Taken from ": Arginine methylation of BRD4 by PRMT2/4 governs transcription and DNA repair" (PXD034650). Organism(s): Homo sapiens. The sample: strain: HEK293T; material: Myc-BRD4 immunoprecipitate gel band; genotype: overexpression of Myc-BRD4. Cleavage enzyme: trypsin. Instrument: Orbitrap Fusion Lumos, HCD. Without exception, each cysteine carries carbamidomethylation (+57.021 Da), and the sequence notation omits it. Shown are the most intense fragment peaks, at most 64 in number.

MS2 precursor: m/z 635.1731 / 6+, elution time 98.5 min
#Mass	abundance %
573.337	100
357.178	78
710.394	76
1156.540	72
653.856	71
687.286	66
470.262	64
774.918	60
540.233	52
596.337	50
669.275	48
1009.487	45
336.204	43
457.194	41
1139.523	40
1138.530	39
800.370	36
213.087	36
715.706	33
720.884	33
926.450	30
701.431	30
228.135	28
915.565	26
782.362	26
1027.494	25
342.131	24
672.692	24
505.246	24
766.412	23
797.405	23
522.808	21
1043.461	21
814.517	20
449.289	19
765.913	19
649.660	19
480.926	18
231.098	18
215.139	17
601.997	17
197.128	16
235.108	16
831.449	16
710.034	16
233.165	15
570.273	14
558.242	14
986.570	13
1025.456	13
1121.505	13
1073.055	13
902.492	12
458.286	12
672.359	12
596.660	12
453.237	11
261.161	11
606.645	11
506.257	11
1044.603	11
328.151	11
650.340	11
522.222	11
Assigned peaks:
573.337: y5
701.431: y6 +K
814.517: y7 +L
915.565: y8 +T
458.286: y8++
1044.603: y9 +E
522.808: y9++
596.337: y10++ +F
653.856: y11++ +D
710.394: y12++ +I
774.918: y13++ +E
336.204: b3 +VVH
449.289: b4 +I
902.492: b16++
601.997: b16+++
672.692: b18+++ +PD
1073.055: b19++ +E
715.706: b19+++
765.913: y13-H2O++
766.412: y13-NH3++
342.131: internal PDE
Peptide: VVHIIQSREPSLKN(+0.98)SNPDEIEIDFETLKPSTLR (40%); or VVHIIQSREPSLKNSN(+0.98)PDEIEIDFETLKPSTLR (35%); or VVHIIQ(+0.98)SREPSLKNSNPDEIEIDFETLKPSTLR (15%)
The peaks do not settle the modification site.
Protein: Bromodomain-containing protein 4 (BRD4, O60885)